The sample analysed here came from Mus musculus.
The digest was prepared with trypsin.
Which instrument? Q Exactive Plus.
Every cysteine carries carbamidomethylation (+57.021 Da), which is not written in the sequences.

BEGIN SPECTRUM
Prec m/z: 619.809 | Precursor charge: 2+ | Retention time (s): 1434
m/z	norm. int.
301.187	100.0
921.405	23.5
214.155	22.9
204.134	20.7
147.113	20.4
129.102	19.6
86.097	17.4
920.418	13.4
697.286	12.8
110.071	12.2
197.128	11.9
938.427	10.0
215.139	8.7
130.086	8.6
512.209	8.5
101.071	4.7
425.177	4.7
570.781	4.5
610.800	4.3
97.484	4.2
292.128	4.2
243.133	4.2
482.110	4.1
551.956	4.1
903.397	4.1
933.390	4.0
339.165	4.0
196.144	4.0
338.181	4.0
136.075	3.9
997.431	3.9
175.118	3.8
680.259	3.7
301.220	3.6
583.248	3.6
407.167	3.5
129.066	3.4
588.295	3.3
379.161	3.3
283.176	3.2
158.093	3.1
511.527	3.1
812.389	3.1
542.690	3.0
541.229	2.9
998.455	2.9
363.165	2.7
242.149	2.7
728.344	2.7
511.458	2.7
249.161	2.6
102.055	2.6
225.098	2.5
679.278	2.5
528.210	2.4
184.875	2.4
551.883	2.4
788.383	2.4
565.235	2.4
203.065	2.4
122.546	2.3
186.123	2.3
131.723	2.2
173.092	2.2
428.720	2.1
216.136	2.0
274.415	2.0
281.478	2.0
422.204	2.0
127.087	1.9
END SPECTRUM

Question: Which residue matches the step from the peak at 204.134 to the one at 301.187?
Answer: Subtraction gives 97.053, which matches the residue mass of proline (P) (97.053).

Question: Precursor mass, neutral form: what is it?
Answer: Using (m/z − 1.00728) × 2, the mass is 1237.603 Da.

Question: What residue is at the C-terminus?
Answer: K (lysine).

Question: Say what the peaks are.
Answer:
147.113 y1
204.134 y2
301.187 y3
588.295 y6
812.389 y8
242.149 b2
938.427 b9
129.102 y1-H2O
130.086 y1-NH3
186.123 y2-H2O
283.176 y3-H2O
338.181 b3-H2O
339.165 b3-NH3
920.418 b9-H2O
921.405 b9-NH3
101.071 a1
214.155 a2
610.800 p-H2O²⁺
173.092 internal TA
225.098 internal SH
425.177 internal HTAD
86.097 Imm-L/I
110.071 Imm-H

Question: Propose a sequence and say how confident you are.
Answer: QINASHTADPGK [near certain, 99%]

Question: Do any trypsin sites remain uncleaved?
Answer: There are none.